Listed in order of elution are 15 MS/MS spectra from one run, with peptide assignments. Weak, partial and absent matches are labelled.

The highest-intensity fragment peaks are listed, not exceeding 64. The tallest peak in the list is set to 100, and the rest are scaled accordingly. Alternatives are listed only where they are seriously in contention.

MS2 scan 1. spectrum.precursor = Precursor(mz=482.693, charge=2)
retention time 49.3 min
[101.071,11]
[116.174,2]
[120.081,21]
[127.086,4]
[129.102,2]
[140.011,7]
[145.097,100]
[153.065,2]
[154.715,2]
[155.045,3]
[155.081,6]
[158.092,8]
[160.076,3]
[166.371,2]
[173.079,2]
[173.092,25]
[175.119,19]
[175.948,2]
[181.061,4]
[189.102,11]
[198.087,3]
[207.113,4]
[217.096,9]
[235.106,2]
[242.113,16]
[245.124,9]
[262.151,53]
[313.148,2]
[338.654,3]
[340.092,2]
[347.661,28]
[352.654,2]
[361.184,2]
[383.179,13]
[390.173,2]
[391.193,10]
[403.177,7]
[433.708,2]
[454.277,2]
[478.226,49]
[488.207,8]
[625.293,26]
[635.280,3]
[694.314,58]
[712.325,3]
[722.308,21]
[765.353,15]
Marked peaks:
- 120.081: F immonium
- 145.097: a2
- 155.081: b2-18
- 158.092: y1-17
- 173.092: b2
- 175.119: y1
- 207.113: FS-28 internal
- 217.096: FS-18 internal
- 235.106: FS internal
- 242.113: b3-98
- 245.124: y2-17
- 262.151: y2
- 313.148: y5(2+)
- 340.092: b3
- 347.661: y6-98(2+)
- 383.179: y7-98(2+)
- 391.193: y3
- 433.708: p-98(2+)
- 478.226: y4
- 625.293: y5
- 694.314: y6-98
- 765.353: y7-98
Best candidate: TAS[Phospho]FSESR (0.99)

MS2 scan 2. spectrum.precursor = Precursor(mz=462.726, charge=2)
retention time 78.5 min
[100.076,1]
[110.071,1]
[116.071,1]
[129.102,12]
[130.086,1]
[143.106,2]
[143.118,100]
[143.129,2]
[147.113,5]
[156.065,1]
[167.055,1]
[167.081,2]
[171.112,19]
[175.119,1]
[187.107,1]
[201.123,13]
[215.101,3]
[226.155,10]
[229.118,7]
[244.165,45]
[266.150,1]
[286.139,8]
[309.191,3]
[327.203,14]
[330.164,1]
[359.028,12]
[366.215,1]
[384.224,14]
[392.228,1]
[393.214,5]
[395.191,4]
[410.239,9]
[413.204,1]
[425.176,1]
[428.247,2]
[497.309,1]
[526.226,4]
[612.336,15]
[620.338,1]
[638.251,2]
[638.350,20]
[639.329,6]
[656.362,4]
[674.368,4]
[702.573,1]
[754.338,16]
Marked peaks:
- 129.102: y1-18
- 130.086: y1-17
- 143.118: a2
- 147.113: y1
- 171.112: b2
- 187.107: VD-28 internal
- 201.123: DI-28 internal
- 215.101: VD internal
- 226.155: y2-18
- 229.118: DI internal
- 244.165: y2
- 286.139: b3
- 327.203: y3-98
- 330.164: DIT internal
- 425.176: y3
- 428.247: y4-98
- 526.226: y4
- 656.362: y6-98
- 754.338: y6
Best candidate: AVDITT[Phospho]PK (0.98)

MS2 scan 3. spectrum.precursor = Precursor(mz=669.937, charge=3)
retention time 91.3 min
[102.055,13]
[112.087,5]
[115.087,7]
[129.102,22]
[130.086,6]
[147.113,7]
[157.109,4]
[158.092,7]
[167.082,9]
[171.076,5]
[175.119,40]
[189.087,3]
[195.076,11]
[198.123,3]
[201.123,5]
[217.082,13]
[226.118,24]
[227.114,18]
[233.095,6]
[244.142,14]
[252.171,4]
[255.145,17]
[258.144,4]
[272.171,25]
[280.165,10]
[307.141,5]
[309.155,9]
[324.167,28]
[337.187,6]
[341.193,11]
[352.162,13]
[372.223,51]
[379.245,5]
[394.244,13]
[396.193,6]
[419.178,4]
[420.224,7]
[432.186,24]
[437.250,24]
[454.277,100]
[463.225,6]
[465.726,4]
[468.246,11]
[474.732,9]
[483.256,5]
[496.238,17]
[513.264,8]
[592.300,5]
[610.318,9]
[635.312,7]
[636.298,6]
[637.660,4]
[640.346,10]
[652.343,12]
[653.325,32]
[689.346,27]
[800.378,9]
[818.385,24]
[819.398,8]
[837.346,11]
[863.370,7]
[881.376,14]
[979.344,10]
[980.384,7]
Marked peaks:
- 102.055: E immonium
- 112.087: R-17 immonium
- 129.102: y1-18
- 130.086: y1-17
- 147.113: y1
- 227.114: b2-17
- 244.142: b2
- 258.144: y2-17
- 324.167: b3-17
- 341.193: b3
- 372.223: y3
- 483.256: y4-18
- 689.346: y6
- 800.378: y7-18
- 818.385: y7
- 979.344: b9-98
Best candidate: SRPTS[Phospho]EGS[Phospho]DIESTEPQK (0.40); or SRPT[Phospho]SEGS[Phospho]DIESTEPQK (0.30); or SRPT[Phospho]S[Phospho]EGSDIESTEPQK (0.15)
The doubt is over which residue is modified.

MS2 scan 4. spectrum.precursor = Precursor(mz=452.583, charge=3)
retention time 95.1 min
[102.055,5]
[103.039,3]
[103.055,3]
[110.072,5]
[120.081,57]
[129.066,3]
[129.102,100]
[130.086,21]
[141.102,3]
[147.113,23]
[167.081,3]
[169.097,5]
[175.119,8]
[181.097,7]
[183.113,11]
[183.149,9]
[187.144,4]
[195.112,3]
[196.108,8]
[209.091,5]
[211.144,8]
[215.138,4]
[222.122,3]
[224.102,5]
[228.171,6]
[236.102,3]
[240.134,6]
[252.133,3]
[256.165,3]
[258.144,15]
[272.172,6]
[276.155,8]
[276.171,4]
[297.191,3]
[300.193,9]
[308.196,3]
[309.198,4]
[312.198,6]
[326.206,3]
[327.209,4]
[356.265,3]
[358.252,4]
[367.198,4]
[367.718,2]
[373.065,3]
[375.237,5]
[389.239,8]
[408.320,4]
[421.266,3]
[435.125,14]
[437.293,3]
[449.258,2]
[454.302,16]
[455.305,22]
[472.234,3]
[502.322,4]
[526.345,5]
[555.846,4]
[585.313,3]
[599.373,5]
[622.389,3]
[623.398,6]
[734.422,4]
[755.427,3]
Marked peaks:
- 102.055: E immonium
- 120.081: F immonium
- 129.102: y1-18
- 130.086: y1-17
- 147.113: y1
- 258.144: y2-18
- 276.155: y2
- 276.171: b2
- 300.193: y5(2+)
- 356.265: KVK internal
- 375.237: b3
- 389.239: y3
- 502.322: y4
- 555.846: y10-98(2+)
- 599.373: y5
- 755.427: y7-98
Best candidate: FKVKSS[Phospho]PLIEK (0.70); or FKVKS[Phospho]SPLIEK (0.30)
The doubt is over which residue is modified.

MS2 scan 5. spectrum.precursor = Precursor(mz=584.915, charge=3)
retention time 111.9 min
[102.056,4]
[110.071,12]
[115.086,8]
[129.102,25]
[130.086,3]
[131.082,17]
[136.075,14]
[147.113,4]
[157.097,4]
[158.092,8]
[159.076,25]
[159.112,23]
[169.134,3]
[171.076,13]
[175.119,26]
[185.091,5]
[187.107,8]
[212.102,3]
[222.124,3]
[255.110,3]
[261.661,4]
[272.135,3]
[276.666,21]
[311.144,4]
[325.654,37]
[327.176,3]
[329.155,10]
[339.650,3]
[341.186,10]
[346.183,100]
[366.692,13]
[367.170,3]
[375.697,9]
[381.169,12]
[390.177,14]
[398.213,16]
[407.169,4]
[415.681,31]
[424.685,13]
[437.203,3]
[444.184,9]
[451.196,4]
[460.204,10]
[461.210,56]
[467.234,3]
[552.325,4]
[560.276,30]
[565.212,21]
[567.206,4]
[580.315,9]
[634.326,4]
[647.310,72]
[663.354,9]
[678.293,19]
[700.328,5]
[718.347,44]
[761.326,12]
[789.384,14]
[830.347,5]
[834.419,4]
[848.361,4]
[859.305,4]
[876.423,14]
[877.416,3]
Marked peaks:
- 131.082: SA-28 internal
- 158.092: y1-17
- 159.076: SA internal
- 159.112: SV-28 internal
- 175.119: y1
- 187.107: SV internal
- 272.135: y2-17
- 327.176: b3-98
- 329.155: y3-17
- 339.650: b6-98(2+)
- 346.183: y3
- 390.177: b7-98(2+)
- 398.213: b4-98
- 444.184: y4-17
- 461.210: y4
- 560.276: y5
- 565.212: b5-98
- 647.310: y6
- 678.293: b6-98
- 718.347: y7
- 789.384: y8
- 859.305: b7-18
- 876.423: y9
Best candidate: S[Phospho]RTAS[Phospho]LTSAASVDGNR (0.75); or SRT[Phospho]AS[Phospho]LTSAASVDGNR (0.25)
The doubt is over which residue is modified.

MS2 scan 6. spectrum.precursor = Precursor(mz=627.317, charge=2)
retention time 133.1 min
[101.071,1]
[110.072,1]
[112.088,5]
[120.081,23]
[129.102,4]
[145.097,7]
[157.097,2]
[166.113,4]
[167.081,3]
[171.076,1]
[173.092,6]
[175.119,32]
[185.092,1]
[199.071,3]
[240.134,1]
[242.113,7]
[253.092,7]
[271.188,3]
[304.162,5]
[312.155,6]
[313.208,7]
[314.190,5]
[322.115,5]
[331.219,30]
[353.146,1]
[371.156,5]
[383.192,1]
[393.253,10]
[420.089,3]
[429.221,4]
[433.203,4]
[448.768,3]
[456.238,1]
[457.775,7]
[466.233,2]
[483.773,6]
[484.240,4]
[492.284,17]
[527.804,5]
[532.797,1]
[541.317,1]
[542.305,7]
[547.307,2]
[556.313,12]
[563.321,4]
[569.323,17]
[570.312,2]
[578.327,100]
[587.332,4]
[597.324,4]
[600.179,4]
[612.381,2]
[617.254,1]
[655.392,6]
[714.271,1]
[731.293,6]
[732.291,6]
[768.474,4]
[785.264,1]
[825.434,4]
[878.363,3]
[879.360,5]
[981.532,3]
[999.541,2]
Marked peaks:
- 112.088: R-17 immonium
- 145.097: a2
- 173.092: b2
- 175.119: y1
- 242.113: b3-98
- 313.208: y2-18
- 314.190: y2-17
- 331.219: y2
- 371.156: b4-98
- 393.253: y6(2+)
- 429.221: y3-17
- 448.768: y7-18(2+)
- 457.775: y7(2+)
- 484.240: b5-98
- 492.284: y8-98(2+)
- 527.804: y9-98(2+)
- 541.317: y4-18
- 542.305: y4-17
- 578.327: p-98(2+)
- 597.324: b6-98
- 655.392: y5-17
- 768.474: y6-17
- 825.434: b8-98
- 981.532: b9-98
Best candidate: TAS[Phospho]ELLLDRR (0.99)

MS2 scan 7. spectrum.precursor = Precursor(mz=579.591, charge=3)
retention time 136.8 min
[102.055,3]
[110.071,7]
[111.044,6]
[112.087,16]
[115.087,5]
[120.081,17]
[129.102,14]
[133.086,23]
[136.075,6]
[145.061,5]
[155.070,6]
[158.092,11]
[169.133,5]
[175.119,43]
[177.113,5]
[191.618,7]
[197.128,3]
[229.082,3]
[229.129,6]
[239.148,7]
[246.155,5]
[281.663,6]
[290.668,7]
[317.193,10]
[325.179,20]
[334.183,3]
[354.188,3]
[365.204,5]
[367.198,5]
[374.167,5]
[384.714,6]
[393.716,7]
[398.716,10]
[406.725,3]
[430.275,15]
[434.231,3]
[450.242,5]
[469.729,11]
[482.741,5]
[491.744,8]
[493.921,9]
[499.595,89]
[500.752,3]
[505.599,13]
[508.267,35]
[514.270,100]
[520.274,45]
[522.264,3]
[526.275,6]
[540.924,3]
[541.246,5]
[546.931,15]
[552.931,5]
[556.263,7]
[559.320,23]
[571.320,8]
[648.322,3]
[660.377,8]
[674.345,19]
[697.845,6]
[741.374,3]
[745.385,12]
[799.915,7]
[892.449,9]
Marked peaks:
- 102.055: E immonium
- 112.087: R-17 immonium
- 120.081: F immonium
- 158.092: y1-17
- 175.119: y1
- 191.618: b3-98(2+)
- 229.129: y2-17
- 246.155: y2
- 290.668: b5-98(2+)
- 317.193: y3
- 374.167: b6-98(2+)
- 430.275: y4
- 546.931: p-98(3+)
- 559.320: y5
- 674.345: y6
- 745.385: y7
- 892.449: y8
Best candidate: RS[Phospho]RPTS[Phospho]FADELAAR (0.80); or RSRPT[Phospho]S[Phospho]FADELAAR (0.10); or RS[Phospho]RPT[Phospho]SFADELAAR (0.05)
The doubt is over which residue is modified.

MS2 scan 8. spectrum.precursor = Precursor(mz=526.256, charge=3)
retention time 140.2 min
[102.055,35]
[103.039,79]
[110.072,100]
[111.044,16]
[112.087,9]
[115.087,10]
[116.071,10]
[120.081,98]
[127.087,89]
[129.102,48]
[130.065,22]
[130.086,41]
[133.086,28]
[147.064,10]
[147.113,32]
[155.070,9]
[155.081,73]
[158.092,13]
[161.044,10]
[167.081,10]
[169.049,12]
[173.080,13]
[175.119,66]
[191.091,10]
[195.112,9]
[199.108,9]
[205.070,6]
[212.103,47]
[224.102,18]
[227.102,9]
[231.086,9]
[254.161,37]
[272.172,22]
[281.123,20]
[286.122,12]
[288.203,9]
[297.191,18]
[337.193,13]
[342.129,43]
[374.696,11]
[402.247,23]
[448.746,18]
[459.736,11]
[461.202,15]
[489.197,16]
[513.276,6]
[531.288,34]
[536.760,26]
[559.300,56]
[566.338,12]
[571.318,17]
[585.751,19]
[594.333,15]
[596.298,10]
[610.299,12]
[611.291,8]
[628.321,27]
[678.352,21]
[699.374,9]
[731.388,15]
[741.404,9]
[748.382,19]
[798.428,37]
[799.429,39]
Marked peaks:
- 102.055: E immonium
- 110.072: H immonium
- 112.087: R-17 immonium
- 120.081: F immonium
- 129.102: y1-18
- 130.086: y1-17
- 147.113: y1
- 254.161: b2
- 342.129: PED internal
- 374.696: y6(2+)
- 489.197: PEDF internal
- 536.760: b10-98(2+)
- 585.751: b10(2+)
- 594.333: b6-98
- 610.299: b11-98(2+)
- 731.388: b7-98
- 748.382: y6
Best candidate: RPT[Phospho]SGLHPEDFIK (0.50); or RPTS[Phospho]GLHPEDFIK (0.50)
The doubt is over which residue is modified.

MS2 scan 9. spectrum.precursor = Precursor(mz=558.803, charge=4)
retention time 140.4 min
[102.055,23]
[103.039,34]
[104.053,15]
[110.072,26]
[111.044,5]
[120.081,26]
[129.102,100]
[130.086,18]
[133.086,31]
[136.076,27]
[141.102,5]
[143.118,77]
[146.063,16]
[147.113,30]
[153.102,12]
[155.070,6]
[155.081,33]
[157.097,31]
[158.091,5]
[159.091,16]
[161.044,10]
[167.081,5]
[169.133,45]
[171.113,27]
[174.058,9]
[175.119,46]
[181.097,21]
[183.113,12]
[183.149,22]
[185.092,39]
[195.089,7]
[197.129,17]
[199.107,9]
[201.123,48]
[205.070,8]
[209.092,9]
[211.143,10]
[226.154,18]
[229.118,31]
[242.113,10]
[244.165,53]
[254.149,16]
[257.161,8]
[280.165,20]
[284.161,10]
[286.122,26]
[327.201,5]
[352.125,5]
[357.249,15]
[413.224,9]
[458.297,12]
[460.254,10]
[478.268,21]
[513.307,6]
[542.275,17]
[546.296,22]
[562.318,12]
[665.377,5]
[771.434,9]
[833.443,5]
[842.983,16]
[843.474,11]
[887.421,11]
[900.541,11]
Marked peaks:
- 102.055: E immonium
- 129.102: y1-18
- 130.086: y1-17
- 143.118: a2
- 147.113: y1
- 153.102: b2-18
- 171.113: b2
- 226.154: y2-18
- 244.165: y2
- 254.149: b3-98
- 327.201: PTK internal
- 352.125: b3
- 357.249: y3
- 458.297: y4
- 562.318: y15(3+)
- 842.983: y15(2+)
Best candidate: AVT[Phospho]PVPTKTEEVSNLKTLPK (0.85)

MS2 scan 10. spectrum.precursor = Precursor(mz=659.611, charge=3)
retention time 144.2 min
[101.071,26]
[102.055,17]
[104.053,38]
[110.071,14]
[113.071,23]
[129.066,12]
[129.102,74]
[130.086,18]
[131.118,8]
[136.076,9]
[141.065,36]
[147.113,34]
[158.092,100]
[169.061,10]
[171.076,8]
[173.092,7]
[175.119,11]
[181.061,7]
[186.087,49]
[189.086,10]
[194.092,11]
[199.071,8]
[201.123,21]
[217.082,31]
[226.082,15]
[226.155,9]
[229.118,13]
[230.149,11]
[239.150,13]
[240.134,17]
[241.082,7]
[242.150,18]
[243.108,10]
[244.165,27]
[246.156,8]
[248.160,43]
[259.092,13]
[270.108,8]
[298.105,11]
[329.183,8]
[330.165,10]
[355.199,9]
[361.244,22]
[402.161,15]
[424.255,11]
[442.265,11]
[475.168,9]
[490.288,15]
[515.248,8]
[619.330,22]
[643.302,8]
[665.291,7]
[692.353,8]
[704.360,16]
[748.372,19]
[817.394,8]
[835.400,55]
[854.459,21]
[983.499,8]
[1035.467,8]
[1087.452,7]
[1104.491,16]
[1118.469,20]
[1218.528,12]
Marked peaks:
- 101.071: Q immonium
- 102.055: E immonium
- 104.053: M immonium
- 129.102: y1-18
- 130.086: y1-17
- 147.113: y1
- 158.092: a2
- 169.061: b2-17
- 173.092: AT internal
- 186.087: b2
- 189.086: TD-28 internal
- 199.071: TD-18 internal
- 201.123: DL-28 internal
- 217.082: TD internal
- 229.118: DL internal
- 230.149: y2-18
- 241.082: EE-18 internal
- 242.150: LQ internal
- 243.108: QN internal
- 248.160: y2
- 259.092: EE internal
- 270.108: b3-17
- 330.165: TDL internal
- 361.244: y3
- 402.161: b4
- 475.168: SEEE internal
- 490.288: y4
- 515.248: b5
- 619.330: y5
- 643.302: b6
- 748.372: y6
- 817.394: y7-18
- 835.400: y7
- 1035.467: y9-98
Best candidate: NATDLQNSS[Phospho]MSEEELTK (0.65); or NATDLQNS[Phospho]SMSEEELTK (0.35)
The doubt is over which residue is modified.

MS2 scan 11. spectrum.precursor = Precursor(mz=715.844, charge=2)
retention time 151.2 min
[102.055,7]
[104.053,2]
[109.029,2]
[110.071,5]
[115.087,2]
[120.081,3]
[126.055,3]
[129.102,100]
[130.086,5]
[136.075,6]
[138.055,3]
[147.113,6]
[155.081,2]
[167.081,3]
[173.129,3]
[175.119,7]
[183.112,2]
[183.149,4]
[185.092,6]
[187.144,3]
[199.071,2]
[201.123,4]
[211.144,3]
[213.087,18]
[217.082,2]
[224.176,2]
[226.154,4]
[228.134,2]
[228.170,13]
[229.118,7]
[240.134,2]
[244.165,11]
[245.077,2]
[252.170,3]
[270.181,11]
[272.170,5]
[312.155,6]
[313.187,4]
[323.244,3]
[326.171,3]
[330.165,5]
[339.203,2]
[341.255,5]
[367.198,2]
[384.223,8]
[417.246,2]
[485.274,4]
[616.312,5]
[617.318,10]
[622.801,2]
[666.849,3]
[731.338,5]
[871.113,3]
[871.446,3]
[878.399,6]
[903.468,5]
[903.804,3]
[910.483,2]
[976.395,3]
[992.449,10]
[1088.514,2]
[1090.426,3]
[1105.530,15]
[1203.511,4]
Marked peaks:
- 104.053: M immonium
- 120.081: F immonium
- 129.102: y1-18
- 130.086: y1-17
- 147.113: y1
- 211.144: b2-17
- 226.154: y2-18
- 228.170: b2
- 244.165: y2
- 313.187: y3-98
- 323.244: b3-18
- 341.255: b3
- 384.223: y4-98
- 485.274: y5-98
- 616.312: y6-98
- 617.318: y11-98(2+)
- 666.849: p-98(2+)
- 731.338: y7-98
- 878.399: y8-98
- 992.449: y9-98
- 1090.426: y9
- 1105.530: y10-98
- 1203.511: y10
Best candidate: VKLNFDMTAS[Phospho]PK (0.98)

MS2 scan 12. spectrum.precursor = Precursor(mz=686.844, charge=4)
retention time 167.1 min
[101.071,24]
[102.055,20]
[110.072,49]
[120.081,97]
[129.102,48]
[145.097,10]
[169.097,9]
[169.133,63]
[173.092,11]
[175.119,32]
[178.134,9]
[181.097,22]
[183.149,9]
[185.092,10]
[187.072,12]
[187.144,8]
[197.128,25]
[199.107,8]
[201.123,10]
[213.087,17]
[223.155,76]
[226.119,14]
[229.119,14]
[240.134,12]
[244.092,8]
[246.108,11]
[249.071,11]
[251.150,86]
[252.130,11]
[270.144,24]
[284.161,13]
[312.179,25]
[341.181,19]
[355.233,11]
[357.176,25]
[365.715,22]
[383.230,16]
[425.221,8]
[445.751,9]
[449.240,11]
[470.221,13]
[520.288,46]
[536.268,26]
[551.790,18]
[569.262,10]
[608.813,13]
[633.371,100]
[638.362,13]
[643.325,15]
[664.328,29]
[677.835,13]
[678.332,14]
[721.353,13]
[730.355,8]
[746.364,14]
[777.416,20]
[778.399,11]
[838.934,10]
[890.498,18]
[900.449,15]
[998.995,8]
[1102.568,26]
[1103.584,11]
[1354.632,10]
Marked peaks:
- 101.071: Q immonium
- 110.072: H immonium
- 145.097: TA-28 internal
- 169.133: PV-28 internal
- 173.092: TA internal
- 175.119: y1
- 181.097: PT-18 internal
- 185.092: PD-28 internal
- 197.128: PV internal
- 199.107: PT internal
- 201.123: LS internal
- 213.087: PD internal
- 223.155: a2
- 229.119: DL internal
- 246.108: SGT internal
- 251.150: b2
- 270.144: PTA internal
- 284.161: PVS internal
- 312.179: y2
- 341.181: PVSG internal
- 355.233: LLQ internal
- 365.715: b7(2+)
- 383.230: IPTA internal
- 445.751: y7(2+)
- 449.240: y3
- 520.288: b5
- 536.268: y4
- 551.790: y9(2+)
- 608.813: y10(2+)
- 633.371: b6
- 643.325: y11-98(2+)
- 664.328: y5
- 730.355: y13-98(2+)
- 777.416: y6
- 890.498: y7
- 1102.568: y9
Best candidate: HIPTALPVSGTLSSS[Phospho]NPDLLQSHHR (0.65); or HIPTALPVSGTLS[Phospho]SSNPDLLQSHHR (0.20); or HIPTALPVSGTLSS[Phospho]SNPDLLQSHHR (0.10)
The doubt is over which residue is modified.

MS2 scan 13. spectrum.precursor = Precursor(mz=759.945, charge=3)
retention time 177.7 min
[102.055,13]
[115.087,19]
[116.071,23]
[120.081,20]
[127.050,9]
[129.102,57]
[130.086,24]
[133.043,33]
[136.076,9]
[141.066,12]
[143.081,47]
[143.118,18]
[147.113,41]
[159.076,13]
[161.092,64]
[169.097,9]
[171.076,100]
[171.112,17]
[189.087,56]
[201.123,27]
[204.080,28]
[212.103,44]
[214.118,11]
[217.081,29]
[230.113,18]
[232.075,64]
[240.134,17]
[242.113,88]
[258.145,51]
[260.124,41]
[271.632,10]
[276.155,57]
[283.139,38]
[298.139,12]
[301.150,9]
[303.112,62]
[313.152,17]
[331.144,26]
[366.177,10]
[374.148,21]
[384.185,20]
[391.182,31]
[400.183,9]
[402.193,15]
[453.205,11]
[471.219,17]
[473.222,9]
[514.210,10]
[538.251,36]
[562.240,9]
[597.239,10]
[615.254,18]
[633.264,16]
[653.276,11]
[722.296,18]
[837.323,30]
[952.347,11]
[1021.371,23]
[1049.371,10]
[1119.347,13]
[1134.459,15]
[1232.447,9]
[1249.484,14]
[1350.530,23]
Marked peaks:
- 102.055: E immonium
- 115.087: AA-28 internal
- 120.081: F immonium
- 129.102: y1-18
- 130.086: y1-17
- 133.043: C(cam) immonium
- 141.066: SA-18 internal
- 143.081: AA internal
- 143.118: AV-28 internal
- 147.113: y1
- 159.076: SA internal
- 161.092: a2
- 171.076: b2-18
- 171.112: AV internal
- 189.087: b2
- 201.123: VT internal
- 204.080: AC[Carbamidomethyl]-28 internal
- 212.103: SAA-18 internal
- 214.118: AAA internal
- 217.081: TD internal
- 230.113: SAA internal
- 232.075: AC[Carbamidomethyl] internal
- 242.113: b3-18
- 258.145: y2-18
- 260.124: b3
- 276.155: y2
- 301.150: SAAA internal
- 303.112: AAC[Carbamidomethyl] internal
- 313.152: b4-18
- 331.144: C[Carbamidomethyl]AV internal
- 374.148: AAAC[Carbamidomethyl] internal
- 384.185: b5-18
- 391.182: y3
- 402.193: b5
- 538.251: y4
- 615.254: b7-18
- 633.264: b7
- 653.276: y5
- 722.296: y6-98
- 837.323: y7-98
- 952.347: y8-98
- 1119.347: y9-98
Best candidate: TSAAAC[Carbamidomethyl]AVTDLS[Phospho]DDS[Phospho]DFDEK (0.95)

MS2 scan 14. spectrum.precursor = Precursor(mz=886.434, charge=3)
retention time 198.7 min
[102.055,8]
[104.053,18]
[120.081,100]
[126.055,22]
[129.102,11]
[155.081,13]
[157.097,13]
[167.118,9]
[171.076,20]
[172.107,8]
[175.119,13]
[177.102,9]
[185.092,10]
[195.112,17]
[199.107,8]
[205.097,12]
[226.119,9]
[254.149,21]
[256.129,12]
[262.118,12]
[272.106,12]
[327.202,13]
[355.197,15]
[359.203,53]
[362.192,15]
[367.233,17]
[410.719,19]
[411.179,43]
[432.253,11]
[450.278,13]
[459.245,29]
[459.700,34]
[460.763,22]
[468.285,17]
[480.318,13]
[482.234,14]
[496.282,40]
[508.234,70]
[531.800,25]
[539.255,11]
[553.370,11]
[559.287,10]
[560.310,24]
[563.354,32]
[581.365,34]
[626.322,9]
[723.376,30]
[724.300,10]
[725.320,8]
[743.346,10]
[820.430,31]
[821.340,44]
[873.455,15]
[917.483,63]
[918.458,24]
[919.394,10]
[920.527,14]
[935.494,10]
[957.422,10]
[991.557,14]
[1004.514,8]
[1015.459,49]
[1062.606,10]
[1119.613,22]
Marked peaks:
- 104.053: M immonium
- 120.081: F immonium
- 129.102: GV-28 internal
- 155.081: PG internal
- 157.097: GV internal
- 167.118: PP-28 internal
- 175.119: y1
- 177.102: GF-28 internal
- 185.092: SP internal
- 195.112: PP internal
- 199.107: b2
- 205.097: GF internal
- 226.119: PGA internal
- 254.149: PGV internal
- 256.129: b3
- 262.118: GFG internal
- 327.202: a4
- 355.197: b4
- 359.203: y3
- 362.192: y7-98(2+)
- 367.233: PGVL internal
- 410.719: y8-98(2+)
- 411.179: y7(2+)
- 459.245: y9-98(2+)
- 468.285: b5
- 480.318: PGVLL internal
- 508.234: y9(2+)
- 553.370: a6
- 563.354: b6-18
- 581.365: b6
- 626.322: y6-98
- 723.376: y7-98
- 724.300: y6
- 820.430: y8-98
- 917.483: y9-98
- 920.527: b11
- 991.557: b12
- 1004.514: y10-98
- 1015.459: y9
- 1119.613: b14
Best candidate: TPGVLLPGAGGAAGFGMTSPPPPTS[Phospho]PSR (0.90); or TPGVLLPGAGGAAGFGMTSPPPPT[Phospho]SPSR (0.05)
The doubt is over which residue is modified.

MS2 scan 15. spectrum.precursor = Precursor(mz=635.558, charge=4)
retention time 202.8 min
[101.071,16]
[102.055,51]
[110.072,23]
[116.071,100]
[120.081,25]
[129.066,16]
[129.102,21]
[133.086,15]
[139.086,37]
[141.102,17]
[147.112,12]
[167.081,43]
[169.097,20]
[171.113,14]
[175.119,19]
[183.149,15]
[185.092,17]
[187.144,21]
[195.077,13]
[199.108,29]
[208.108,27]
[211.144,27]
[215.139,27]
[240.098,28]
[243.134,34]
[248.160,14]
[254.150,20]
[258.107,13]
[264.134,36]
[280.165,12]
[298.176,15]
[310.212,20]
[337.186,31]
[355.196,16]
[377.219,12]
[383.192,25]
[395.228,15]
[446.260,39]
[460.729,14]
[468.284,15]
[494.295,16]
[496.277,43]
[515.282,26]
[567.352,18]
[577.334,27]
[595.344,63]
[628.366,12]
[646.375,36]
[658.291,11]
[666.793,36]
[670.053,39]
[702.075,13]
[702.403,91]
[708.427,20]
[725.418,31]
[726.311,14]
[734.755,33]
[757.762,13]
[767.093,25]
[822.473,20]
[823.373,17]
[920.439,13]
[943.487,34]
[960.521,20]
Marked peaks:
- 101.071: Q immonium
- 102.055: E immonium
- 116.071: y2-17(2+)
- 129.102: y1-18
- 147.112: y1
- 171.113: a2
- 199.108: b2
- 248.160: y2
- 280.165: SPL-18 internal
- 298.176: SPL internal
- 310.212: PLV internal
- 355.196: a4
- 383.192: b4
- 395.228: PSPL internal
- 446.260: y4
- 460.729: y8(2+)
- 468.284: a5
- 494.295: PSPLV internal
- 496.277: b5
- 515.282: y5-98
- 567.352: a6
- 577.334: b6-18
- 595.344: b6
- 628.366: y6-98
- 708.427: b7
- 725.418: y7-98
- 822.473: y8-98
- 920.439: y8
Best candidate: TPSPLVLEGTIEQSS[Phospho]PPLS[Phospho]PTTK (0.60); or TPSPLVLEGTIEQS[Phospho]SPPLS[Phospho]PTTK (0.30); or TPSPLVLEGT[Phospho]IEQSSPPLS[Phospho]PTTK (0.10)
The doubt is over which residue is modified.

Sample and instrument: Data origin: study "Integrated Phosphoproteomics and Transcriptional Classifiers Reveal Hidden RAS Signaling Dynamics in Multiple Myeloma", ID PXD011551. Species sampled: Homo sapiens. Experimental condition: health: multiple myeloma; strain: AMO-1; extract: phosphopeptide enrichment (Fe3+-IMAC). Proteins were digested with trypsin. Fragmentation was carried out by HCD, with Q Exactive Plus as the instrument.